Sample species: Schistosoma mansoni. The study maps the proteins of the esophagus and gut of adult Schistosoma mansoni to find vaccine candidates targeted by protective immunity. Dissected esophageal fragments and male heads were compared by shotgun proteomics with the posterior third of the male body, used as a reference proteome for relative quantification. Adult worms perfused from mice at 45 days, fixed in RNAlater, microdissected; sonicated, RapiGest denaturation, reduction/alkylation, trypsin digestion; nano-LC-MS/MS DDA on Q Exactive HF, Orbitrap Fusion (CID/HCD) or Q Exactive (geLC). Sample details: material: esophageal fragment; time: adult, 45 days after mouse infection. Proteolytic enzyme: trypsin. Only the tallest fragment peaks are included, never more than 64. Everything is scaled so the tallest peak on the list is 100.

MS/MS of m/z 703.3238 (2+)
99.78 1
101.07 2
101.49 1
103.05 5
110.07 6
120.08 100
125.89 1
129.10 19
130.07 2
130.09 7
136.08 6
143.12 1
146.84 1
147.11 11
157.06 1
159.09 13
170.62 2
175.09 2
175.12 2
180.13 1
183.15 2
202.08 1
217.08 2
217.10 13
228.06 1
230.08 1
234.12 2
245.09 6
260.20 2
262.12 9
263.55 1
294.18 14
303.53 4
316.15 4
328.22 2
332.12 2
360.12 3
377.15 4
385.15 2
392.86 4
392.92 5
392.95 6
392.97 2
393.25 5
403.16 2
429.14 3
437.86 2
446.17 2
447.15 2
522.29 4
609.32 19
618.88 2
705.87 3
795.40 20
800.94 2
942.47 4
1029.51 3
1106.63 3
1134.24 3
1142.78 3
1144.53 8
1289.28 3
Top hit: FNDSFWSEVFK
Reliability: 0.99
Modifications: none; Elemental formula: C68H88N14O19; Calculated mass: 1404.6350 Da; Explained intensity: 72%; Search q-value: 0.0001; Protein's organism: Schistosoma mansoni
Assignments: 120.08 -> immonium F | 129.10 -> y1-H2O | 130.09 -> y1-NH3 | 147.11 -> y1 | 159.09 -> immonium W | 202.08 -> internal ND-CO | 217.08 -> internal SE | 230.08 -> internal ND | 234.12 -> a2 | 245.09 -> b2-NH3 | 262.12 -> b2 | 294.18 -> y2 | 316.15 -> internal SEV | 360.12 -> b3-NH3 | 377.15 -> b3 | 385.15 -> internal WSE-H2O | 393.25 -> y3 | 403.16 -> internal WSE | 446.17 -> b4-H2O | 447.15 -> b4-NH3 | 522.29 -> y4 | 609.32 -> y5 | 795.40 -> y6 | 942.47 -> y7 | 1029.51 -> y8 | 1144.53 -> y9